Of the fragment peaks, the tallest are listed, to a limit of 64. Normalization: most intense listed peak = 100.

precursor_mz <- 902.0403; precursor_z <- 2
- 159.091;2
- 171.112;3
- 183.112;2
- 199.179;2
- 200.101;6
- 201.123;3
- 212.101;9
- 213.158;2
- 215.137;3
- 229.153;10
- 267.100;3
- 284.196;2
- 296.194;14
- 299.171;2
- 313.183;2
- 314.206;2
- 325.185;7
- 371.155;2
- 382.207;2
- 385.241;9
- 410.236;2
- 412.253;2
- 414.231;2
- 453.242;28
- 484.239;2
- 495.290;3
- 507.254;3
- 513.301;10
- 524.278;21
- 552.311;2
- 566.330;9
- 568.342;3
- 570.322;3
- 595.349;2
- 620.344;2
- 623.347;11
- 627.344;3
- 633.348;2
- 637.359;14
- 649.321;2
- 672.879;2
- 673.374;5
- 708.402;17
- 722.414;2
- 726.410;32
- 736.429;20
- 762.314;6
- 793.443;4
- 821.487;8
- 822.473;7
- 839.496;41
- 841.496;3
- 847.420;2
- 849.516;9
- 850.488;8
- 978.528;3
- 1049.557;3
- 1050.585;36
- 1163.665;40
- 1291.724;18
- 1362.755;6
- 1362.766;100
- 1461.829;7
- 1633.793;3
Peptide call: VTIAQGGVLPNIQAVLLP (very strong, 99%)
Theoretical neutral mass: 1802.0666 Da
Intensity explained: 80%
Backbone bonds with an ion: 14 of 17
Order not shown by the fragments: V1-T2, P10-N11, L17-P18
Matched peaks:
- 171.112: internal AV
- 183.112: b2-H2O
- 200.101: internal AQ
- 201.123: b2
- 212.101: internal PN
- 213.158: internal VL
- 215.137: internal TI
- 229.153: y2
- 284.196: internal AVL
- 296.194: b3-H2O
- 299.171: internal QAV
- 313.183: internal IAQ
- 314.206: b3
- 325.185: internal LPN
- 385.241: b4
- 412.253: internal IQAV
- 414.231: internal TIAQ
- 453.242: internal PNIQ
- 495.290: b5-H2O
- 513.301: b5
- 524.278: internal PNIQA
- 552.311: b6-H2O
- 570.322: b6
- 623.347: internal PNIQAV
- 627.344: b7
- 708.402: b8-H2O
- 726.410: b8
- 821.487: b9-H2O
- 822.473: b9-NH3
- 839.496: b9
- 850.488: y8-NH3
- 1050.585: b11
- 1163.665: b12
- 1291.724: b13
- 1362.766: b14
- 1461.829: b15

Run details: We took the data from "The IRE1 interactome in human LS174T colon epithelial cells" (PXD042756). The sample material stems from Homo sapiens. Recorded for this sample: strain: LS174T; material: colon epithelial cell line. The digesting enzyme was trypsin. Instrument for these spectra: Q Exactive. Where isotope peaks gave a fragment's charge, it was converted to its singly charged m/z.